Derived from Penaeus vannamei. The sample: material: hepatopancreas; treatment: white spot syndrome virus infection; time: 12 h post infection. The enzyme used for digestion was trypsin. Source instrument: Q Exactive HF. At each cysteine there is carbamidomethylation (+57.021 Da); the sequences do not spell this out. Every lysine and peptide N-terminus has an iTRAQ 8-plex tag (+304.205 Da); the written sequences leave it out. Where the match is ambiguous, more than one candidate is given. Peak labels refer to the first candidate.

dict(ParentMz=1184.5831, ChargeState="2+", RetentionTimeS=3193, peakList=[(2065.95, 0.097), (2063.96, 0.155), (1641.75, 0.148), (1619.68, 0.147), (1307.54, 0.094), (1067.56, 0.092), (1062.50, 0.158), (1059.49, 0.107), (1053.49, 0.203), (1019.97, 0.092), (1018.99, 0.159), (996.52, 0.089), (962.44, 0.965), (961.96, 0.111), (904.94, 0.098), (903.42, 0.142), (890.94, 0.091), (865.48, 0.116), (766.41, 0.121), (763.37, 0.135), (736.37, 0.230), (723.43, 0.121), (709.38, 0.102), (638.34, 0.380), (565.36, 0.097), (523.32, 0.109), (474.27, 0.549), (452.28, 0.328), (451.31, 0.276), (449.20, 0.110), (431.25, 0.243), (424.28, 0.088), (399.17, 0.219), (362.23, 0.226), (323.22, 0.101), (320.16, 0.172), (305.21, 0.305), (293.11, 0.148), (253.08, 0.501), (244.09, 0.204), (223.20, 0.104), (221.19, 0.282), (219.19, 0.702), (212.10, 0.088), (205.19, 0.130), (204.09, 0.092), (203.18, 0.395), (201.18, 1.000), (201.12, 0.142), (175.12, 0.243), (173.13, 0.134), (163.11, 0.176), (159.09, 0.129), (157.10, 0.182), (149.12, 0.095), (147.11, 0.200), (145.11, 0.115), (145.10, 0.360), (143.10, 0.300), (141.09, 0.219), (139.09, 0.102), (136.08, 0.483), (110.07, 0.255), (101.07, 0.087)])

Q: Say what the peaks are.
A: [(175.12, "y1+"), (474.27, "y4+"), (736.37, "y6+"), (1059.49, "y9+"), (452.28, "b1+"), (523.32, "b2+"), (638.34, "b3+"), (709.38, "b4+"), (766.41, "b5+"), (865.48, "b6+"), (996.52, "b7+"), (1067.56, "b8+"), (1641.75, "y15-H2O+"), (424.28, "a1+"), (244.09, "internal DAG"), (110.07, "immonium H")]

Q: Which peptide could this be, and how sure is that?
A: FADAGVMAIEHADFDGIER
Certainty: 0.99
Close rivals: n/a

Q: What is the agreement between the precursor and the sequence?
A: Taking 1184.5809 as the calculated m/z, the error equals +1.9 ppm.

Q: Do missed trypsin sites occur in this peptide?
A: No missed sites.

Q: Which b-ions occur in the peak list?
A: b1, b2, b3, b4, b5, b6, b7 and b8.